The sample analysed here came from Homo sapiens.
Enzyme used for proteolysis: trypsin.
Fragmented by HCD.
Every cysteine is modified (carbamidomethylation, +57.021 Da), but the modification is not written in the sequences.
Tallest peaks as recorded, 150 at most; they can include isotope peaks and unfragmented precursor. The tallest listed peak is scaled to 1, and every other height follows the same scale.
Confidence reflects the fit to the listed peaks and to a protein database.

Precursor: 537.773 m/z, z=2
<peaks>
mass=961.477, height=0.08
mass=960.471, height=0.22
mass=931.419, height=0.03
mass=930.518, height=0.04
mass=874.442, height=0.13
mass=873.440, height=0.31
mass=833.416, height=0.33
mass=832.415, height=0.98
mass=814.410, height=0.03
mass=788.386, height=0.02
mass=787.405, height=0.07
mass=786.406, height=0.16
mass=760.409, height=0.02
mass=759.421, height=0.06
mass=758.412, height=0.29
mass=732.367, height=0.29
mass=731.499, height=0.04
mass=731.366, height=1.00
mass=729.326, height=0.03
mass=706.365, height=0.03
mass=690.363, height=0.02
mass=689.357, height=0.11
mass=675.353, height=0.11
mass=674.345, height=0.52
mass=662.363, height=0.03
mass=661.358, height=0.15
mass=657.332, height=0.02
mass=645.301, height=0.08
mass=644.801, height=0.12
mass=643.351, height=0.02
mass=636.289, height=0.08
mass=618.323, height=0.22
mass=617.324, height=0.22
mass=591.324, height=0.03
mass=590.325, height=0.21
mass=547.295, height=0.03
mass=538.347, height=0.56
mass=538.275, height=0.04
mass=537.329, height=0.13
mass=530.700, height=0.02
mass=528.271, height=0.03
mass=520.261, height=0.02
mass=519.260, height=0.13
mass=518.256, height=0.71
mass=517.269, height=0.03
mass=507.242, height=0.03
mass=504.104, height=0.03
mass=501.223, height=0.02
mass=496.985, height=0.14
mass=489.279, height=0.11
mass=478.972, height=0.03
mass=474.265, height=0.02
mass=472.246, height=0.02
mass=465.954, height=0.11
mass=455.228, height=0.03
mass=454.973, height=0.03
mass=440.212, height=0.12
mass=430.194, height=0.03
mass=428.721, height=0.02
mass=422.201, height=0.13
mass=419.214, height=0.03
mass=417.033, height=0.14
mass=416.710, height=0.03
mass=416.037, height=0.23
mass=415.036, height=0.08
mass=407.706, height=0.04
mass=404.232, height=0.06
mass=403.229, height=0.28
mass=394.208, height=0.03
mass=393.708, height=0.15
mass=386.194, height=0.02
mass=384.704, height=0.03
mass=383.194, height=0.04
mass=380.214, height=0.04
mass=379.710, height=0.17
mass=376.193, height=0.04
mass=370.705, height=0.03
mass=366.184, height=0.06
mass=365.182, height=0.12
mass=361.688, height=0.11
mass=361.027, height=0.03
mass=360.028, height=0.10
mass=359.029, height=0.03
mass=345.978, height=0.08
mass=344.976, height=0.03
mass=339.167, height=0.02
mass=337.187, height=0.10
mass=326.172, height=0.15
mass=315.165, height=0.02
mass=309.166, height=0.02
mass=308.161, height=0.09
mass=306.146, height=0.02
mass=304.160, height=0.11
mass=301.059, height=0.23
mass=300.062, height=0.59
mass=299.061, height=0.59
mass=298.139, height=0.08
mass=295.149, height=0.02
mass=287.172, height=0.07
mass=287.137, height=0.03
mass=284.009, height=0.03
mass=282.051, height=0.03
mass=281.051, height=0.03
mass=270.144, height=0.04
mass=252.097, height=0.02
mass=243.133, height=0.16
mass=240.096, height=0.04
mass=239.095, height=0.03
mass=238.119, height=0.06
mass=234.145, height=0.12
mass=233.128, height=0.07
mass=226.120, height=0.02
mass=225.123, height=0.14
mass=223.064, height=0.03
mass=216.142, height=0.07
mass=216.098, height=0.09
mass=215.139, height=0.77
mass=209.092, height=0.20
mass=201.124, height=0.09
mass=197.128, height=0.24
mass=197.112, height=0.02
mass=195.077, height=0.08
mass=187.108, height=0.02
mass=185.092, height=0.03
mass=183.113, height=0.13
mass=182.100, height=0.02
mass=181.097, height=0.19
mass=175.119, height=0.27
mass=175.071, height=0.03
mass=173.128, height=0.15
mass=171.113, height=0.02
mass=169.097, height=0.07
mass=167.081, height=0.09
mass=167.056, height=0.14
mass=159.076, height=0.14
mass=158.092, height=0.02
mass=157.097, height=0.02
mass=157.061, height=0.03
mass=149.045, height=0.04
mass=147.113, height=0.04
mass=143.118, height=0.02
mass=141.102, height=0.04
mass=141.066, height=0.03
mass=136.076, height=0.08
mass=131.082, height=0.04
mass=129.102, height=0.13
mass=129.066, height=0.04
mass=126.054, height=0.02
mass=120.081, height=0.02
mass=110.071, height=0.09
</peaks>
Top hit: Q[Deamidated]LTGGVDVER - 99%
PTMs: deamidation on Q1 | Calculated monoisotopic mass: 1073.5353 Da | Explained intensity: 41% | Observed mass: 1073.531 Da | Residues the ladder does not order: Q1-L2
Assigned peaks: 129.102 [internal-GV-CO], 131.082 [internal-TG-CO], 141.066 [internal-TG-H2O], 157.097 [internal-GV], 158.092 [y(1)-NH3], 159.076 [internal-TG], 175.119 [y(1)], 215.139 [a(2)], 216.098 [internal-TGG], 216.142 [a(2) M+1], 225.123 [b(2)-H2O], 243.133 [b(2)], 287.137 [y(2)-NH3], 304.160 [y(2)], 315.165 [internal-TGGV], 326.172 [b(3)-H2O], 383.194 [b(4)-H2O], 403.229 [y(3)], 404.232 [y(3) M+1], 407.706 [y(8)-H2O++], 416.710 [y(8)++], 440.212 [b(5)-H2O], 518.256 [y(4)], 519.260 [y(4) M+1], 520.261 [y(4) M+2], 617.324 [y(5)], 674.345 [y(6)], 675.353 [y(6) M+1], 731.366 [y(7)], 732.367 [y(7) M+1], 814.410 [y(8)-H2O], 832.415 [y(8)], 833.416 [y(8) M+1]